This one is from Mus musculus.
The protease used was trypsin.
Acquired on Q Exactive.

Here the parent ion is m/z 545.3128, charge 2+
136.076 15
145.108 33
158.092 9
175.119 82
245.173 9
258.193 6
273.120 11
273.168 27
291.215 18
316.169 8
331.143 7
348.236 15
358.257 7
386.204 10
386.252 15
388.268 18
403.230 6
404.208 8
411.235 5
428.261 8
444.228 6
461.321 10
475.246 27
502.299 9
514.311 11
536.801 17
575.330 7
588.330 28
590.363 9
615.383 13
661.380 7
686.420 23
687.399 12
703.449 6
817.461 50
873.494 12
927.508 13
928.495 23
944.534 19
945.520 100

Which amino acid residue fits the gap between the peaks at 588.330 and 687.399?
It works out to 99.069, which fits valine (V) (residue mass 99.068).

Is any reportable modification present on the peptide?
Yes, this peptide has an iTRAQ 4-plex tag on the N-terminus.

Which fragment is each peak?
y1 = 175.119; y3 = 403.230; y4 = 502.299; y5 = 615.383; y6 = 686.420; y7 = 817.461; b1 = 273.168; b2 = 404.208; b3 = 475.246; b4 = 588.330; b5 = 687.399; y1-NH3 = 158.092; y2-NH3 = 273.120; a1 = 245.173; parent-NH3^2 = 536.801; internal MAL = 316.169; intact tag = 145.108

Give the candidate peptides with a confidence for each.
(itraq4)-QMALVLDR - 99%

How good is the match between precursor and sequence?
Theoretical m/z = 545.3140, thus error = -2.2 ppm.

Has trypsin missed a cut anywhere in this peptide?
No, none.